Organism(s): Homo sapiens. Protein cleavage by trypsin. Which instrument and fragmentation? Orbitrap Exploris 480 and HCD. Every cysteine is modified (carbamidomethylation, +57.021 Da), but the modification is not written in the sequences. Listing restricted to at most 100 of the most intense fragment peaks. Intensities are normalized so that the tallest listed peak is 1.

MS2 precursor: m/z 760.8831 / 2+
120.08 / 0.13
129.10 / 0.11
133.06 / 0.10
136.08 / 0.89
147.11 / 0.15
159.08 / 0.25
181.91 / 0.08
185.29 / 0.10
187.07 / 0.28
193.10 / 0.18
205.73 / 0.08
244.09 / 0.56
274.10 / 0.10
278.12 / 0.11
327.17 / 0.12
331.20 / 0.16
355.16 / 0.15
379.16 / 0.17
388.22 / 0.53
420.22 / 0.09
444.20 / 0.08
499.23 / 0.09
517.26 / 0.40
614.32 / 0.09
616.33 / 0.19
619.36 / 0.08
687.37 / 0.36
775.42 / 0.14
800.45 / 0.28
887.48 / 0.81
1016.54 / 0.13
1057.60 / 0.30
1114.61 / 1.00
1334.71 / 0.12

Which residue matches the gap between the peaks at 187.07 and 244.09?
Observed 57.02, residue mass 57.02, matched to glycine (G).

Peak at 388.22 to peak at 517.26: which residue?
The residue matching the gap of 129.04 is glutamate (E), residue mass 129.04.

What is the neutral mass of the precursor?
In daltons, 1519.752, from (m/z − 1.00728) × 2.

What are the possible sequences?
DAGYGGISLAVEGPSK, 0.99

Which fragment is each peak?
y1 = 147.11 | y3 = 331.20 | y4 = 388.22 | y5 = 517.26 | y6 = 616.33 | y7 = 687.37 | y8 = 800.45 | y9 = 887.48 | y11 = 1057.60 | y12 = 1114.61 | y14 = 1334.71 | b2 = 187.07 | b3 = 244.09 | y1-18 = 129.10 | a2 = 159.08 | internal-GYG = 278.12 | imm(Y) = 136.08

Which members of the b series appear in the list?
b2 and b3.

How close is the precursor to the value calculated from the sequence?
Compared with the calculated m/z (760.8832), the error amounts to -0.1 ppm.

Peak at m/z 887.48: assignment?
Peak m/z 887.48 -> y9: the last 9 residues (SLAVEGPSK), charge 1+.

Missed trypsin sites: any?
No.